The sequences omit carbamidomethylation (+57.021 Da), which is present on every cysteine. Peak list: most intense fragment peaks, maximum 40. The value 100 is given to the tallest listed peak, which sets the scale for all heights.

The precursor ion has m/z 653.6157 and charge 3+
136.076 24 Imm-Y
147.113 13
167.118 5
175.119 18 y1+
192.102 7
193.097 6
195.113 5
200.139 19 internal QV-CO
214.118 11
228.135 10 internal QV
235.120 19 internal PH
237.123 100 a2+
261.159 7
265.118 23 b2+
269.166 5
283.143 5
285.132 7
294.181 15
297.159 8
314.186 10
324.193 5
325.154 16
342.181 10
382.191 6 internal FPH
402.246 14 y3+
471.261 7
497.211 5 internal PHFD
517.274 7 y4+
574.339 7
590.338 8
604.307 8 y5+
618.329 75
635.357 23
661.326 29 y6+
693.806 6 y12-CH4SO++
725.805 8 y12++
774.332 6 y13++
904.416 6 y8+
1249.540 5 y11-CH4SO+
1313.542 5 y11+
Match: TYFPHFDM[+15.9949]S[+27.9949]QGSDQVR, 0.85
PTMs: oxidation on M8 and formylation on S9
Theoretical neutral mass: 1957.8265 Da
Precursor error: -0.6 ppm
Intensity explained: 56%
Backbone bonds with an ion: 10 of 15
Taxon: Taeniopygia guttata
Precursor neutral mass: 1957.825 Da

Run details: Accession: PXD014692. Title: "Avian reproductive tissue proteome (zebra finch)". This one is from Taeniopygia guttata. Recorded for this sample: run type: fraction series; extract: RIPA buffer protein extract, SDS-PAGE in-gel tryptic digest. Protein digestion was performed with trypsin. Data were collected with HCD fragmentation on Q Exactive.